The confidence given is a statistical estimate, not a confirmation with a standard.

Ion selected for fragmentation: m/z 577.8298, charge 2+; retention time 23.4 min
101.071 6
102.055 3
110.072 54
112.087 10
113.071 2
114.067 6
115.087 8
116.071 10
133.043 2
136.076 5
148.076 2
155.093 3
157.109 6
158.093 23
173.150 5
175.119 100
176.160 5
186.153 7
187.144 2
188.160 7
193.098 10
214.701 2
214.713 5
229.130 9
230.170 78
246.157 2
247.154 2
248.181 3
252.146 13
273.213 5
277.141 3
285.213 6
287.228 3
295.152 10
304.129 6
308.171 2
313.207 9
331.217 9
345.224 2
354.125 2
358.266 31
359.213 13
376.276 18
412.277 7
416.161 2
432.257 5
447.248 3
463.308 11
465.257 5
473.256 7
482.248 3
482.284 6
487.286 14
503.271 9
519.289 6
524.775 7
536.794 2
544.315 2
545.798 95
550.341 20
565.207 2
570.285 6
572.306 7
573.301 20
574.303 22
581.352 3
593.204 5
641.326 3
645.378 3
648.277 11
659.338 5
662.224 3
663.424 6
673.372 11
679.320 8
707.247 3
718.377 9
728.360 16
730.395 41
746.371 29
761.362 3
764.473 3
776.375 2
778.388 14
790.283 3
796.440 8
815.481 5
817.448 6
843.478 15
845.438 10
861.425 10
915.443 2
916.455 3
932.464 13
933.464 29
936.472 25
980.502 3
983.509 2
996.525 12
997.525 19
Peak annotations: y1 +R 175.119, y4 +GLH 482.284, y5 +V 581.352, y7 +NT 796.440, b1 +[TMT6plex]-E 359.213, b2 +N 473.256, b3 +T 574.303, b4 +V 673.372, b5 +G 730.395, b6 +L 843.478, y1-H2O 157.109, y1-NH3 158.093, y2-NH3 295.152, y4-NH3 465.257, a1 331.217, a4 645.378, a6 815.481, internal GLH 308.171, Imm-E 102.055, Imm-H 110.072, Imm-R-NH3 112.087, intact tag 230.170
Best hit: [TMT6plex]-ENTVGLHR
Probability correct: 0.99
Monoisotopic mass: 1153.6407 Da | Cleavages seen: 7 of 7 | Source protein: Mitochondrial-processing peptidase subunit alpha (Pmpca, Q9DC61) | Protein positions: 215-222 | Organism: Mus musculus
Looks chimeric with: [TMT6plex]-M[Oxidation]VC[Carbamidomethyl]SSVAR, 2+, precursor 577.80. Ions: y2 246.157, y3 345.224, y4 432.257, y5 519.289, y6 679.320, y7 778.388

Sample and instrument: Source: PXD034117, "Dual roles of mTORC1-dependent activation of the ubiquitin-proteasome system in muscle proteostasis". Sampled organism(s): Mus musculus. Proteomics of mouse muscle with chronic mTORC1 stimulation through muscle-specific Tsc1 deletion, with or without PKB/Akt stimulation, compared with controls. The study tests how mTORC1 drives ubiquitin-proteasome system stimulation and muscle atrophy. Experimental condition: material: skeletal muscle. Protein digestion was performed with trypsin. Data acquired on Q Exactive HF.